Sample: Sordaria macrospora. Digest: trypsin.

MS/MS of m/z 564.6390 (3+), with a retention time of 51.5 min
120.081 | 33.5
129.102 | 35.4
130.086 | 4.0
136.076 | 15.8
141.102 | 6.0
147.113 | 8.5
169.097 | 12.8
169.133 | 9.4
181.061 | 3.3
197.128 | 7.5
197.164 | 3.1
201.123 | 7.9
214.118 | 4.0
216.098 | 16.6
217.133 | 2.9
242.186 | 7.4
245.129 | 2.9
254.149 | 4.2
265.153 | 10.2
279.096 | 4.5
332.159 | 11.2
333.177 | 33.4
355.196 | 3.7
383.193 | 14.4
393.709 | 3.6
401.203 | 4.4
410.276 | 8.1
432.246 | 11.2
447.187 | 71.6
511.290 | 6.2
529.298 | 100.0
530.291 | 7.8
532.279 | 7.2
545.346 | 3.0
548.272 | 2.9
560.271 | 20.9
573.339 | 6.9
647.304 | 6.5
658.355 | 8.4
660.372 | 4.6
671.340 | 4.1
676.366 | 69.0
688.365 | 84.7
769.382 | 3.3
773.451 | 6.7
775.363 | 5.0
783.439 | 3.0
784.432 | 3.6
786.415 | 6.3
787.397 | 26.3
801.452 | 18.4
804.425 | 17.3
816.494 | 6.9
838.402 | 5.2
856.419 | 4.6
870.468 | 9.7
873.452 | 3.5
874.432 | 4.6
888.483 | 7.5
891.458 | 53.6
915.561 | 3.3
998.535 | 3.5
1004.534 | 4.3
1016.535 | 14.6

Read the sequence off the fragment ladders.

The precursor, m/z 564.6390 with charge state 3+, has neutral mass 1690.895 Da.

Reading from the C-terminal end, the y series starts at water plus a proton (19.018):
y1 147.113: +128.095 = K
y(n) 333.177: +186.064 = a gap (could be W, or A + D, or E + G, in either order)
y(n) 432.246: +99.069 = V
y(n) 529.298: +97.052 = P
y(n) 676.366: +147.068 = F
y(n) 804.425: +128.059 = Q
y(n) 891.458: +87.033 = S
y(n) 1004.534: +113.076 = L/I
Taking the last y ion from MH+ leaves 687.37 = an unassigned stretch

Starting from a proton (1.007), the b series reads from the N-terminus:
b2 242.186: +241.179 = a gap (could be K + L/I, in either order)
b4 410.276: +168.090 = a gap (could be A + P, in either order)
b5 573.339: +163.063 = Y
b6 688.365: +115.026 = D
b7 801.452: +113.087 = L/I
b8 888.483: +87.031 = S
b9 1016.535: +128.052 = Q

So far the sequence reads [241.179][168.090]YDLSQFPV[186.064]K, with masses in place of the unread parts. L = Leu or Ile.

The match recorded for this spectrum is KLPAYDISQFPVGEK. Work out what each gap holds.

The gap of 241.179 is KL, calculated 241.179.
The gap of 168.090 is PA, calculated 168.090.
The gap of 186.064 is GE, calculated 186.064.
Calculated mass 1690.893 Da; observed 1690.895 Da.

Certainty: 99%
Annotated peaks: 120.081 = immonium F; 129.102 = y1-H2O; 130.086 = y1-NH3; 136.076 = immonium Y; 141.102 = int(PA-CO); 147.113 = y1; 169.097 = int(PA); 197.128 = b4-NH3++; 201.123 = int(IS); 216.098 = int(SQ); 217.133 = int(FP-CO); 242.186 = b2; 245.129 = int(FP); 254.149 = int(PVG); 265.153 = y5++; 279.096 = int(YD); 332.159 = int(PAY); 333.177 = y3; 383.193 = int(PVGE); 393.709 = y7-H2O++; 410.276 = b4; 432.246 = y4; 447.187 = int(PAYD); 511.290 = y5-H2O; 529.298 = y5; 545.346 = a5; 560.271 = int(PAYDI); 573.339 = b5; 647.304 = int(PAYDIS); 658.355 = y6-H2O; 660.372 = a6; 671.340 = b6-NH3; 676.366 = y6; 688.365 = b6; 773.451 = a7; 783.439 = b7-H2O; 786.415 = y7-H2O; 787.397 = y7-NH3; 801.452 = b7; 804.425 = y7; 870.468 = b8-H2O; 873.452 = y8-H2O; 874.432 = y8-NH3; 888.483 = b8; 891.458 = y8; 998.535 = b9-H2O; 1004.534 = y9; 1016.535 = b9